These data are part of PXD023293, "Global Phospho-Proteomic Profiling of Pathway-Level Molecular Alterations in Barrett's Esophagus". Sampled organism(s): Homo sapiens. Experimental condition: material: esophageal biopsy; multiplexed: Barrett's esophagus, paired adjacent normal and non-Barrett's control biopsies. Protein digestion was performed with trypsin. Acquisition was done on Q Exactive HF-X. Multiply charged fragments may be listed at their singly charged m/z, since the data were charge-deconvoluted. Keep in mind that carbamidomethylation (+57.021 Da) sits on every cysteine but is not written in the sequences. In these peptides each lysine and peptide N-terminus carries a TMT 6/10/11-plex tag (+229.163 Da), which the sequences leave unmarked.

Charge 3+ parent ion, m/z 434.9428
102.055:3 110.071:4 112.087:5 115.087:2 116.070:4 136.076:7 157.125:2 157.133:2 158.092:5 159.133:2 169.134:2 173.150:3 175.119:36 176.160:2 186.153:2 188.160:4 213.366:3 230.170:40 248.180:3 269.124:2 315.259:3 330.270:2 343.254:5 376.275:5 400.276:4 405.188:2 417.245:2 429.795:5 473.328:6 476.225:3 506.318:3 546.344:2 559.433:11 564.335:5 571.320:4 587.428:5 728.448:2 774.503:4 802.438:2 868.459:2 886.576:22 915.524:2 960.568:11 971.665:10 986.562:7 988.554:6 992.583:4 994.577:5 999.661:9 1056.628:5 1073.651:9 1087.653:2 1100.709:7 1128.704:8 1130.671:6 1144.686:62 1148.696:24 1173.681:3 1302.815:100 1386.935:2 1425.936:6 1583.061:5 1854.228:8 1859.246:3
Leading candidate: LGEKLER
Match confidence: very strong
Also possible: none in contention
Mods: only the fixed ones
Explained intensity: 51%
Bonds covered: 6 of 6
Protein: Ladinin-1 (LAD1, O00515)
Position in protein: 404-410
Organism: Homo sapiens
Stretches of unproven order: none
Peaks accounted for:
- E immonium, 102.055
- R-NH3 immonium, 112.087
- y1-NH3, 158.092
- y1, 175.119
- intact tag, 230.170
- a1, 315.259
- b1, 343.254
- b2, 400.276
- y3, 417.245
- y4, 774.503
- b4, 886.576
- y6, 960.568
- a5, 971.665
- b5, 999.661
- a6, 1100.709
- b6, 1128.704
- precursor, 1302.815